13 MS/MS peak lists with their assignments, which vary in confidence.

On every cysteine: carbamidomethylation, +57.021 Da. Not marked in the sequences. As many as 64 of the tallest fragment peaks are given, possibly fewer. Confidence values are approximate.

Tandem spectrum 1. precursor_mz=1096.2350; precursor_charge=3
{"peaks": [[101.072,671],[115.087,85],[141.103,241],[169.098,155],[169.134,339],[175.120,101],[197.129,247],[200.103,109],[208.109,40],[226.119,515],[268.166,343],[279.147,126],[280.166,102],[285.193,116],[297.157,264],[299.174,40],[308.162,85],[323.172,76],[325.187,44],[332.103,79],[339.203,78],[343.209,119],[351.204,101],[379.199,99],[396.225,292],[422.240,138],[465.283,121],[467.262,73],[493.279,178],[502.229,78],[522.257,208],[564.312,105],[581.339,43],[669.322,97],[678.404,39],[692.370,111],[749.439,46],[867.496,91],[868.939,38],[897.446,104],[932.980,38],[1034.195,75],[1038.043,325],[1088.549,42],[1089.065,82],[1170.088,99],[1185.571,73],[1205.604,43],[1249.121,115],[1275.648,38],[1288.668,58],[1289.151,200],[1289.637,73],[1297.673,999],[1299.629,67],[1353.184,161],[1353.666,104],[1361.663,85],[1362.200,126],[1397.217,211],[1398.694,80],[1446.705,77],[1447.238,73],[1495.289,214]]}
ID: APQPVAQPSAYTPIAGPSYNYFAQAPVRPAR isolated at M+1
Estimated confidence: 0.99
Share of listed intensity explained: 76%
Identified fragments: 1297.673 = y24++ | 101.072 = Q immonium | 226.119 = internal PQ | 268.166 = internal PVA | 169.134 = internal PV-CO | 1038.043 = y19++ | 396.225 = internal QPVA | 297.157 = b3 | 197.129 = internal PV | 141.103 = a2 | 1495.289 = y28++ | 1397.217 = y26++ | 1289.151 = y24-NH3++ | 493.279 = b5 | 1353.184 = y25-NH3++ | 169.098 = b2 | 422.240 = internal PQPV | 279.147 = b3-H2O | 465.283 = a5 | 343.209 = y3 | 1249.121 = y23++ | 692.370 = b7 | 200.103 = internal AQ | 564.312 = b6 | 897.446 = y16++ | 175.120 = y1 | 1170.088 = y21++ | 339.203 = internal PIAG | 323.172 = internal PQP | 1288.668 = y24-H2O++ | 749.439 = y7-NH3 | 325.187 = internal QPV | 1205.604 = y22++ | 1088.549 = y20++ | 678.404 = y6-NH3 | 932.980 = y17++ | 868.939 = y15++

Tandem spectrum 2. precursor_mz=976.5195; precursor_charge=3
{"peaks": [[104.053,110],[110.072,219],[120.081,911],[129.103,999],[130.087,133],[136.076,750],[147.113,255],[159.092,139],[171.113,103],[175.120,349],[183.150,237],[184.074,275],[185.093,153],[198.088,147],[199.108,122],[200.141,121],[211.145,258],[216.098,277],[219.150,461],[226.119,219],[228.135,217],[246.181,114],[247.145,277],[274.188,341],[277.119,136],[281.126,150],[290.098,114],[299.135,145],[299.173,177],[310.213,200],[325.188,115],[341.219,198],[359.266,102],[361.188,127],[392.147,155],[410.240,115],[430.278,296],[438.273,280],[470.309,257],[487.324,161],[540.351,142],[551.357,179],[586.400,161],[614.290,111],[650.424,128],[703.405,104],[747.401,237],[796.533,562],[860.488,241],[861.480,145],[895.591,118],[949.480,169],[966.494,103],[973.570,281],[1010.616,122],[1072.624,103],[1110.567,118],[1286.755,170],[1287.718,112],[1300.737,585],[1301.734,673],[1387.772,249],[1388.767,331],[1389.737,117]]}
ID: KLANLYMDKETAEMFEDVPIVQLVK isolated at M+3
Estimated confidence: 0.99
Share of listed intensity explained: 43%
Identified fragments: 129.103 = y1-H2O | 120.081 = F immonium | 136.076 = Y immonium | 796.533 = y7 | 438.273 = internal PIVQ | 147.113 = y1 | 310.213 = internal VPI | 341.219 = internal IVQ | 551.357 = internal PIVQL | 299.173 = internal LAN | 1286.755 = y11 | 949.480 = b8 | 586.400 = y5 | 487.324 = y4 | 392.147 = internal FED | 540.351 = b5 | 130.087 = y1-NH3 | 650.424 = internal PIVQLV | 1010.616 = y9 | 895.591 = y8 | 410.240 = b4-NH3 | 246.181 = y2 | 104.053 = M immonium | 703.405 = b6 | 359.266 = y3

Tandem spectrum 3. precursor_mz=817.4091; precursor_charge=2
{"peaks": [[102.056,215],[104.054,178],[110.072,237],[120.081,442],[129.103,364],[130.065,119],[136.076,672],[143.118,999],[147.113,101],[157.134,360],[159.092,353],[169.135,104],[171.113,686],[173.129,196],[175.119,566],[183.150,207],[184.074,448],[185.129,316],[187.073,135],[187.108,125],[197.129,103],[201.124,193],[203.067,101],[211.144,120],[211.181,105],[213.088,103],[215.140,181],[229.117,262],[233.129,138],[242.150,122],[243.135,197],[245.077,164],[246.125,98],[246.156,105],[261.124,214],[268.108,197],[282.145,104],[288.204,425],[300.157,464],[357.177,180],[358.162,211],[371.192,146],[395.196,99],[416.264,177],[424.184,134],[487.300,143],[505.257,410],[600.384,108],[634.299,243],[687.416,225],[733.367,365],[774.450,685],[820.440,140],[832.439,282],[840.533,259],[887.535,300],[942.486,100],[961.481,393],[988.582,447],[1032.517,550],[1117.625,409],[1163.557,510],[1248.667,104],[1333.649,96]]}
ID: AVEGLMAEVVEGCLR isolated at M+1
Estimated confidence: 0.99
Share of listed intensity explained: 39%
Identified fragments: 143.118 = a2 | 171.113 = b2 | 175.119 = y1 | 1032.517 = y9 | 1163.557 = y10 | 300.157 = b3 | 288.204 = y2 | 505.257 = y4 | 961.481 = y8 | 733.367 = y6 | 832.439 = y7 | 634.299 = y5 | 102.056 = E immonium | 357.177 = b4 | 104.054 = M immonium | 282.145 = b3-H2O | 1333.649 = y12

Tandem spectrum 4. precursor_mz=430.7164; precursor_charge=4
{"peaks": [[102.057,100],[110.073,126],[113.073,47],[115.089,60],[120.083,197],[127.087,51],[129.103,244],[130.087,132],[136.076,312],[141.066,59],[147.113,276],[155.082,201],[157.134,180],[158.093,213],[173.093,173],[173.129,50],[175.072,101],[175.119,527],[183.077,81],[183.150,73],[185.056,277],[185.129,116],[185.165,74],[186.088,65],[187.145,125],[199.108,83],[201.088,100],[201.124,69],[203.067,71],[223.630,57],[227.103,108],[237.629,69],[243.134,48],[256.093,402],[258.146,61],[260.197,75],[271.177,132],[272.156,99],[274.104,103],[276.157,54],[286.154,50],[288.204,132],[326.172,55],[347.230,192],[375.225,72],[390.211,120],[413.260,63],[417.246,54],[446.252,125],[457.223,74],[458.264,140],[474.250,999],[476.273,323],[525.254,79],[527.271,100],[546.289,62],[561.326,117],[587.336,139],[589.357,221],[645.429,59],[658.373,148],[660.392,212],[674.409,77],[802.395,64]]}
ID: EVLSEASNSVNNTDLK
Estimated confidence: 0.80
Other contenders: another sequence or form (0.20)
Identified fragments: 476.273 = y4 | 147.113 = y1 | 129.103 = y1-H2O | 458.264 = y4-H2O | 130.087 = y1-NH3 | 260.197 = y2 | 375.225 = y3 | 201.124 = a2

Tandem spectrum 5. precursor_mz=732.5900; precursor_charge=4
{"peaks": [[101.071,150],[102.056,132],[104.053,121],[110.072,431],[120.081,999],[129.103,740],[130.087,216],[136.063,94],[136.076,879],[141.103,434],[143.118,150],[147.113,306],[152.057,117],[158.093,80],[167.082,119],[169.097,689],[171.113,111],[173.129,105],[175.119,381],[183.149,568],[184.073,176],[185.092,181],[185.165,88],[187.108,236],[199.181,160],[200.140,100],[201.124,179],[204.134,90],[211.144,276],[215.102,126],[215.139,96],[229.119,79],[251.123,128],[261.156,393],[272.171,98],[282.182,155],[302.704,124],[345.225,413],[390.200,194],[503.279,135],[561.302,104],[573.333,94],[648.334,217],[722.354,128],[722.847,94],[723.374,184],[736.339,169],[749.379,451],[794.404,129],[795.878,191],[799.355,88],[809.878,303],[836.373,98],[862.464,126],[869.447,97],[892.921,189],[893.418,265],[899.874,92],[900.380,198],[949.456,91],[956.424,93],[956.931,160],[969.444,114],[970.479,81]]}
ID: GGHNREPS[Phospho]NREPSAFPSYLTSTDGLR isolated at M+2
Estimated confidence: 0.45
Other contenders: GGHNREPSNREPS[Phospho]AFPSYLTSTDGLR isolated at M+2 (0.40)
Identified fragments for the first candidate: 120.081 = F immonium | 136.076 = Y immonium | 749.379 = y7 | 110.072 = H immonium | 345.225 = y3 | 175.119 = y1 | 809.878 = b15-H3PO4++ | 648.334 = y6 | 736.339 = b14-H3PO4++ | 102.056 = E immonium | 862.464 = y8 | 561.302 = y5 | 158.093 = y1-NH3

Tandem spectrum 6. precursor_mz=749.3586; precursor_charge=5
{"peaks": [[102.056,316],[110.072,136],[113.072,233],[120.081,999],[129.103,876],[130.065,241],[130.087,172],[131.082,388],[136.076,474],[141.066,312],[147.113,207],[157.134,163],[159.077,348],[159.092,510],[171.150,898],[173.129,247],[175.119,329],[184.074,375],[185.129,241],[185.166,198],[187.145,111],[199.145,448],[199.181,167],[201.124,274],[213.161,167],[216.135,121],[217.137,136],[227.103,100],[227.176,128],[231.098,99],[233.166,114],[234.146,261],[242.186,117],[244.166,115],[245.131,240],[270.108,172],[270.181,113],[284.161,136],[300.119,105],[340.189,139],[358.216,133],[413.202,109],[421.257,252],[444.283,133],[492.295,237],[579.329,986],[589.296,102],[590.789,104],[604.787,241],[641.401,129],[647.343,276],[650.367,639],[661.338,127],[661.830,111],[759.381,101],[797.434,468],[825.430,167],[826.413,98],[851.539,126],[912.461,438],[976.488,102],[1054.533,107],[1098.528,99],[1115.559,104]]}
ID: GTESTLMIIKPTAEEAEKHYN[Deamidated]GNEWDFASAFVR
Estimated confidence: 0.60
Other contenders: GTESTLMIIKPTAEEAEKHYNGN[Deamidated]EWDFASAFVR (0.20); GTESTLMIIKPTAEEAEKHYNGNEWDFASAFVR isolated at M+1 (0.10)
Identified fragments for the first candidate: 120.081 = F immonium | 579.329 = y5 | 650.367 = y6 | 159.092 = W immonium | 136.076 = Y immonium | 797.434 = y7 | 912.461 = y8 | 131.082 = a2 | 159.077 = b2 | 175.119 = y1 | 102.056 = E immonium | 141.066 = b2-H2O | 421.257 = y3 | 245.131 = internal LM | 492.295 = y4 | 270.108 = b3-H2O | 199.181 = internal II-CO | 217.137 = internal LM-CO | 110.072 = H immonium | 358.216 = internal LMI | 227.176 = internal II | 242.186 = internal IK | 1115.559 = b20++ | 231.098 = internal TE

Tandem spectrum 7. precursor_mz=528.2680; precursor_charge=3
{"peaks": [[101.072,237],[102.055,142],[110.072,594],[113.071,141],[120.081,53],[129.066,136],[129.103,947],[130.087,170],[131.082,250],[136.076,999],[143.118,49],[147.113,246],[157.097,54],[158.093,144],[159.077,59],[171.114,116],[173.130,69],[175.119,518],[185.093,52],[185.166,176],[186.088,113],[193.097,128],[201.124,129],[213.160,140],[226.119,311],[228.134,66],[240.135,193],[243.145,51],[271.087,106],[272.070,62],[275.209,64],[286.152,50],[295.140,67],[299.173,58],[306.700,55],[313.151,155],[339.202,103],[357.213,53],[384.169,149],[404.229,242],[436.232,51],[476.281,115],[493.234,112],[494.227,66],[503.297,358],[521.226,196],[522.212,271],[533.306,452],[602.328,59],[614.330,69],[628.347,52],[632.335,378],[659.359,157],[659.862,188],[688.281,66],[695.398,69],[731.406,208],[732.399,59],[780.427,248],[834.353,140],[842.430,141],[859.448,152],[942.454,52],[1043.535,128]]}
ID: QCIHPSQVEVTQR isolated at M+1
Estimated confidence: 0.99
Share of listed intensity explained: 41%
Identified fragments: 110.072 = H immonium | 175.119 = y1 | 632.335 = y5 | 503.297 = y4 | 522.212 = b4-NH3 | 404.229 = y3 | 101.072 = a1 | 731.406 = y6 | 521.226 = b4-H2O | 313.151 = internal PSQ | 859.448 = y7 | 384.169 = b3-H2O | 158.093 = y1-NH3 | 102.055 = E immonium | 842.430 = y7-NH3 | 834.353 = b7-NH3 | 1043.535 = y9 | 271.087 = b2-H2O | 614.330 = y5-H2O | 295.140 = internal PSQ-H2O | 272.070 = b2-NH3 | 243.145 = y4-H2O++ | 286.152 = y2-NH3

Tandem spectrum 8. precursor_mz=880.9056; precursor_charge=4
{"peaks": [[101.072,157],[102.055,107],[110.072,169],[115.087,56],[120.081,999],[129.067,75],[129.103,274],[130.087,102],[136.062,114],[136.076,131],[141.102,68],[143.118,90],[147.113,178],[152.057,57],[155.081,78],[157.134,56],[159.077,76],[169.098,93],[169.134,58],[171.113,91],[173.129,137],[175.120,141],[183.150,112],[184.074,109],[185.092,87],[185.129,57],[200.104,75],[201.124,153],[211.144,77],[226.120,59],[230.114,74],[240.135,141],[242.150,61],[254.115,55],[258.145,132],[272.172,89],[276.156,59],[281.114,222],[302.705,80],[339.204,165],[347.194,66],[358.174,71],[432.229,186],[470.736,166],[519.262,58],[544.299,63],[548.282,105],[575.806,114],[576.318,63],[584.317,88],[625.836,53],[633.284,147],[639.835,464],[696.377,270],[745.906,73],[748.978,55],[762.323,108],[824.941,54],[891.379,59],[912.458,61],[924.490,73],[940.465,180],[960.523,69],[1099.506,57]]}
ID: HFREELGAPLQIVTGAQALADDS[Phospho]EEEGNDAEK isolated at M+1
Estimated confidence: 0.90
Share of listed intensity explained: 72%
Identified fragments: 120.081 = F immonium | 639.835 = b11++ | 129.103 = y1-H2O | 696.377 = b12++ | 940.465 = b8 | 147.113 = y1 | 110.072 = H immonium | 470.736 = b8++ | 339.204 = internal PLQ | 101.072 = Q immonium | 201.124 = internal VT | 633.284 = y6 | 173.129 = internal VT-CO | 258.145 = y2-H2O | 575.806 = b10++ | 183.150 = internal PL-CO | 762.323 = y7 | 102.055 = E immonium | 130.087 = y1-NH3 | 169.098 = internal AP | 171.113 = internal LG | 143.118 = internal LG-CO | 211.144 = internal PL | 159.077 = internal TG | 129.067 = internal GA | 200.104 = internal AQ | 230.114 = internal TGA | 745.906 = b13++ | 924.490 = b17++ | 358.174 = internal TGAQ | 141.102 = internal AP-CO | 347.194 = y3 | 242.150 = internal LQ | 226.120 = internal GAP | 891.379 = y8 | 276.156 = y2 | 519.262 = b9++ | 185.129 = internal AL | 157.134 = internal AL-CO | 824.941 = b15++

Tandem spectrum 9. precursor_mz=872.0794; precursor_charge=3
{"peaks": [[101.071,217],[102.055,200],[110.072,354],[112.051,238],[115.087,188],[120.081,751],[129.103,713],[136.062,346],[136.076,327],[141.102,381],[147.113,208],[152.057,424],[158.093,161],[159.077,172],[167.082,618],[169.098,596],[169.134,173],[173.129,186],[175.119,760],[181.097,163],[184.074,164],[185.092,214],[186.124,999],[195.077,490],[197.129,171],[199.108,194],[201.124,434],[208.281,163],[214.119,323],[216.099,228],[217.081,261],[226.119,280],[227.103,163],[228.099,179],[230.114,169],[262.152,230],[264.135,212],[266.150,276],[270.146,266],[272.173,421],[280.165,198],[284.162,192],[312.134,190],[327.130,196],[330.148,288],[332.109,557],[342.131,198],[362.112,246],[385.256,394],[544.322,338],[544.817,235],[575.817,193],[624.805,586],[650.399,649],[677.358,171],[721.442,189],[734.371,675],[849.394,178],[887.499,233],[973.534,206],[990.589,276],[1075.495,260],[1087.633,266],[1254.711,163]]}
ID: SEDIS[Phospho]PMTMPATPSPPATAPPAIPR isolated at M+2
Estimated confidence: 0.40
Other contenders: SEDISPMTMPATPS[Phospho]PPATAPPAIPR isolated at M+2 (0.25); SEDISPMTMPAT[Phospho]PSPPATAPPAIPR isolated at M+2 (0.20); SEDISPMT[Phospho]MPATPSPPATAPPAIPR isolated at M+2 (0.05)
Identified fragments for the first candidate: 175.119 = y1 | 650.399 = y6 | 332.109 = b3 | 272.173 = y2 | 385.256 = y3 | 544.322 = y11++ | 330.148 = internal PMT | 990.589 = y10 | 266.150 = internal PPA | 270.146 = internal PAT | 1087.633 = y11 | 217.081 = b2 | 1075.495 = y21-H2O++ | 973.534 = y10-NH3 | 102.055 = E immonium | 721.442 = y7 | 158.093 = y1-NH3

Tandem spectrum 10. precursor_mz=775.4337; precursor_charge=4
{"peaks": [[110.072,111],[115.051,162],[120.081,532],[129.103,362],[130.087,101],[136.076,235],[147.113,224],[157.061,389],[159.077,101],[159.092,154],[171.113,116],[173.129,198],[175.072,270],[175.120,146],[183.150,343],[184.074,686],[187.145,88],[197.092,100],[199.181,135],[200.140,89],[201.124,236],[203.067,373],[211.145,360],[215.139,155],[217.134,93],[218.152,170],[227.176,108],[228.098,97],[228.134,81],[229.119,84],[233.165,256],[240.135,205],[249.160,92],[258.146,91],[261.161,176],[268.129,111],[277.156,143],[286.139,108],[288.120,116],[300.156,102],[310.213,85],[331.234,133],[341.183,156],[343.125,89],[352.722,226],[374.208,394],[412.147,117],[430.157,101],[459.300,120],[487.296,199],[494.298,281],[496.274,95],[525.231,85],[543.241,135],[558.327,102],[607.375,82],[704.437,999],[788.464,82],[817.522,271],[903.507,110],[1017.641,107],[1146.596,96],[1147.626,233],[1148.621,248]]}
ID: SDTGSILFGGIDKDKFIGDLSILPIYLAK isolated at M+2
Estimated confidence: 0.90
Share of listed intensity explained: 51%
Identified fragments: 704.437 = y6 | 120.081 = F immonium | 374.208 = internal PIY | 203.067 = b2 | 129.103 = y1-H2O | 494.298 = y4 | 817.522 = y7 | 175.072 = a2 | 201.124 = y2-NH3 | 136.076 = Y immonium | 352.722 = y6++ | 147.113 = y1 | 240.135 = internal GSI-H2O | 487.296 = internal LPIY | 218.152 = y2 | 543.241 = b6-H2O | 331.234 = y3 | 286.139 = internal GID | 1017.641 = y9 | 558.327 = internal PIYLA | 130.087 = y1-NH3 | 430.157 = b5-H2O | 258.146 = internal GSI | 343.125 = b4-H2O | 200.140 = y2-H2O | 607.375 = y5 | 228.134 = internal GGI

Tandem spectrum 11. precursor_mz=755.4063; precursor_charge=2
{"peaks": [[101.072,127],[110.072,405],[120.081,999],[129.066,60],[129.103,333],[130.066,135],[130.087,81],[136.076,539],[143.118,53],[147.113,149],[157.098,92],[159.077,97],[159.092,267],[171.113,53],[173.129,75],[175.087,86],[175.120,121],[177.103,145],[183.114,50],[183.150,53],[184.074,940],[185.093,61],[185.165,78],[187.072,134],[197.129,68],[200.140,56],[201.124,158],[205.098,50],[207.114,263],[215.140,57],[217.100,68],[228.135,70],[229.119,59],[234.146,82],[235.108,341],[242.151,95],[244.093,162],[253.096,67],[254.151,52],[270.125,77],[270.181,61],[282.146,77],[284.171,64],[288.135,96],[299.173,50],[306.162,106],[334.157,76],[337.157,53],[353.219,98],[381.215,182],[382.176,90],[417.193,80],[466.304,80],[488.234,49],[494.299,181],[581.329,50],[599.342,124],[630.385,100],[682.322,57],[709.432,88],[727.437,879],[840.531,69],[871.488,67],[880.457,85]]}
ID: YAFWTIPPSVLSK isolated at M+1
Estimated confidence: 0.99
Share of listed intensity explained: 59%
Identified fragments: 120.081 = F immonium | 727.437 = y7 | 136.076 = Y immonium | 235.108 = b2 | 129.103 = y1-H2O | 159.092 = W immonium | 207.114 = a2 | 381.215 = internal PPSV | 494.299 = internal PPSVL | 201.124 = internal LS | 147.113 = y1 | 306.162 = internal FW-CO | 630.385 = y6 | 288.135 = internal WT | 157.098 = internal PS-CO | 382.176 = b3 | 709.432 = y7-H2O | 234.146 = y2 | 130.087 = y1-NH3 | 270.125 = internal WT-H2O | 282.146 = internal PPS | 334.157 = internal FW | 173.129 = internal LS-CO | 840.531 = y8 | 197.129 = internal TI-H2O | 217.100 = b2-H2O | 185.093 = internal PS | 215.140 = internal TI | 581.329 = internal PPSVLS | 183.114 = internal LS-H2O

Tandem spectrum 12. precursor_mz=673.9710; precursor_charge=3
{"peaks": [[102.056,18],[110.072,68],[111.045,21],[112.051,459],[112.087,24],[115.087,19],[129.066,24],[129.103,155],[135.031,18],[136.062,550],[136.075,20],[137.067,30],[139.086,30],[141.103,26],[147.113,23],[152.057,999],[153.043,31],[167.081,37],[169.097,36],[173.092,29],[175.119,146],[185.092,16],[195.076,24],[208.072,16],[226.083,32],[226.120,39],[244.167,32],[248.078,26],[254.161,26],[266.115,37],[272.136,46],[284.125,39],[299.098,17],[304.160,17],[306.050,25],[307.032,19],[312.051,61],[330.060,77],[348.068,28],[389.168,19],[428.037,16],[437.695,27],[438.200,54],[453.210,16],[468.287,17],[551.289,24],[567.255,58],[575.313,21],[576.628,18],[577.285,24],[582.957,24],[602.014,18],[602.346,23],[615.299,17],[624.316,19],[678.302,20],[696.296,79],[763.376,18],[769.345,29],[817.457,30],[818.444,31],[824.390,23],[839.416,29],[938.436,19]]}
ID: SSS[Phospho]PTRGSLGANKENYDR isolated at M+1
Estimated confidence: 0.40
Other contenders: S[Phospho]SSPTRGSLGANKENYDR isolated at M+1 (0.25); SS[Phospho]SPTRGSLGANKENYDR isolated at M+1 (0.20); another sequence or form (0.15)
Identified fragments for the first candidate: 175.119 = y1 | 696.296 = y5 | 567.255 = y4 | 272.136 = y2-H2O | 839.416 = y15++ | 112.087 = R-NH3 immonium | 824.390 = y6 | 136.075 = Y immonium | 938.436 = y7 | 102.056 = E immonium | 453.210 = y3

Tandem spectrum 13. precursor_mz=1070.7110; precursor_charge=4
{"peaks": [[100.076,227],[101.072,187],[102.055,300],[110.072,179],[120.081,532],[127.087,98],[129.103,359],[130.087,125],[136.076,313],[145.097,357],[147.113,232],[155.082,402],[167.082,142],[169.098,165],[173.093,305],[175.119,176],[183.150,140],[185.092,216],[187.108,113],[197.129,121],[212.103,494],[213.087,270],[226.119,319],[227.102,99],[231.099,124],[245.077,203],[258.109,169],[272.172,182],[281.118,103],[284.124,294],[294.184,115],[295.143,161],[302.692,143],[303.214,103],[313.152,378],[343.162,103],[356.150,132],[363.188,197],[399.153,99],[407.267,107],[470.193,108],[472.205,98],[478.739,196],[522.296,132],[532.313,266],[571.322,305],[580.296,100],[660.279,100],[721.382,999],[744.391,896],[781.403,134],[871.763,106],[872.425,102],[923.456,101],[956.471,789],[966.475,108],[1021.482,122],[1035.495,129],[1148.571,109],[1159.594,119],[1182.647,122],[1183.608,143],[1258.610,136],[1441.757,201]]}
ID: ATEGT[Phospho]EIEGDHIALDDSDEDDEVDSDELILPDPDAGEKK isolated at M+2
Estimated confidence: 0.25
Other contenders: ATEGTEIEGDHIALDDS[Phospho]DEDDEVDSDELILPDPDAGEKK isolated at M+2 (0.15); AT[Phospho]EGTEIEGDHIALDDSDEDDEVDSDELILPDPDAGEKK isolated at M+2 (0.10); ATEGTEIEGDHIALDDSDEDDEVDS[Phospho]DELILPDPDAGEKK isolated at M+2 (0.10); another sequence or form (0.40)
Identified fragments for the first candidate: 744.391 = y7 | 956.471 = y9 | 155.082 = b2-H2O | 129.103 = y1-H2O | 145.097 = a2 | 173.093 = b2 | 102.055 = E immonium | 284.124 = b3-H2O | 532.313 = y5 | 147.113 = y1 | 478.739 = y9++ | 110.072 = H immonium | 258.109 = internal AGE | 130.087 = y1-NH3 | 1182.647 = y11 | 470.193 = internal PDAGE | 399.153 = internal DPDA

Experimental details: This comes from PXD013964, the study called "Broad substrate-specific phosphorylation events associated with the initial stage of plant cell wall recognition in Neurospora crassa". The sample analysed here came from Neurospora crassa. Proteolysis was carried out with trypsin. Measured on Q Exactive.